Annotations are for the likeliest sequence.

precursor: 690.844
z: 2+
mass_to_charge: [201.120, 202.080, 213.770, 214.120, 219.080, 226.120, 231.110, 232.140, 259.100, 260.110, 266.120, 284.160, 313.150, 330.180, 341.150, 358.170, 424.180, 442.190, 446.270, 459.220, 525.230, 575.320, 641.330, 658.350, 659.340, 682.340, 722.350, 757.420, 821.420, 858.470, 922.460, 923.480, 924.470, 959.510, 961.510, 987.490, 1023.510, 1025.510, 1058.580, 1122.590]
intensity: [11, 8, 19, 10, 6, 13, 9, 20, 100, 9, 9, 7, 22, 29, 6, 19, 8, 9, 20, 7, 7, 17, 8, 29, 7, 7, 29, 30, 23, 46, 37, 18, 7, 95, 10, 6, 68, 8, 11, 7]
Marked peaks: 214.12 = internal NV; 231.11 = a3; 232.14 = y2; 259.10 = b3; 341.15 = b4-17; 358.17 = b4; 442.19 = b5-17; 446.27 = y4; 459.22 = b5; 575.32 = y5; 641.33 = b7-18; 658.35 = y6-64; 659.34 = b7; 682.34 = precursor-17^2+; 722.35 = y6; 757.42 = y7-64; 821.42 = y7; 858.47 = y8-64; 922.46 = y8; 959.51 = y9-64; 1023.51 = y9; 1058.58 = y10-64; 1122.59 = y10
Potential peptides:
#1 SGNVTTVM[Oxidation]ETIGR (high, 99%)
Share of listed intensity explained: 76%; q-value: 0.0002; Source protein: Complex I assembly factor ACAD9, mitochondrial (Acad9, B1WC61); Location: 461-473

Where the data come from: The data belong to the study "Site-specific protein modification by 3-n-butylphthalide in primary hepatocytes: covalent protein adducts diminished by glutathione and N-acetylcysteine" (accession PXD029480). Organism: Rattus norvegicus. The digestion used trypsin. Note that the instrument was Q Exactive HF-X.